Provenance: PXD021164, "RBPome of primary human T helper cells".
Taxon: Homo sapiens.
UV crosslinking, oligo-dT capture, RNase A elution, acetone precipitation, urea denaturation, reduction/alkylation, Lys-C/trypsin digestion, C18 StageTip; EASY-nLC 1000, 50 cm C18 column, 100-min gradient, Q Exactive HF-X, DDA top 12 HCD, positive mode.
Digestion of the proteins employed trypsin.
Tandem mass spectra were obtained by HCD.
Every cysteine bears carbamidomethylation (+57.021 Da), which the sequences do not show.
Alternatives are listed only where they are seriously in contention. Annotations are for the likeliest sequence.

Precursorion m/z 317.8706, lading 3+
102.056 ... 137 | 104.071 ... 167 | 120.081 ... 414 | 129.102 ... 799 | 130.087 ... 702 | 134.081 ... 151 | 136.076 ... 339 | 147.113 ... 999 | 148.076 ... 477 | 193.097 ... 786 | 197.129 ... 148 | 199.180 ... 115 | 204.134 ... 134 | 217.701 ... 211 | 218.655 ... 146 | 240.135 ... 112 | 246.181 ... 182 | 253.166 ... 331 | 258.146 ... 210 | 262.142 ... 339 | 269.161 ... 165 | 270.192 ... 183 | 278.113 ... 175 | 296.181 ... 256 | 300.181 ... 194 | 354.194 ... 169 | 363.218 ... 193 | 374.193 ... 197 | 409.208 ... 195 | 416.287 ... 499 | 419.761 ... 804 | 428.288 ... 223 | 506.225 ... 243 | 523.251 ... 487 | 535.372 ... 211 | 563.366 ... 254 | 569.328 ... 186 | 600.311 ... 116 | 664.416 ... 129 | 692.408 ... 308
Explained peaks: 102.056 Imm-E, 129.102 y1-H2O+, 130.087 y1-NH3+, 147.113 y1+, 199.180 a2+, 258.146 y2-H2O+, 363.218 y6++, 419.761 y7++, 569.328 y5+
Leading candidate: ILRPPVEK (99%)
Modifications: none; Molecular formula: C44H78N12O11; Calculated monoisotopic mass: 950.5913 Da; Intensity explained: 34%; Cleavages seen: 4 of 7; Protein: Terminal uridylyltransferase 7 (TUT7, Q5VYS8); Organism: Homo sapiens; Residues the ladder does not order: P4-E7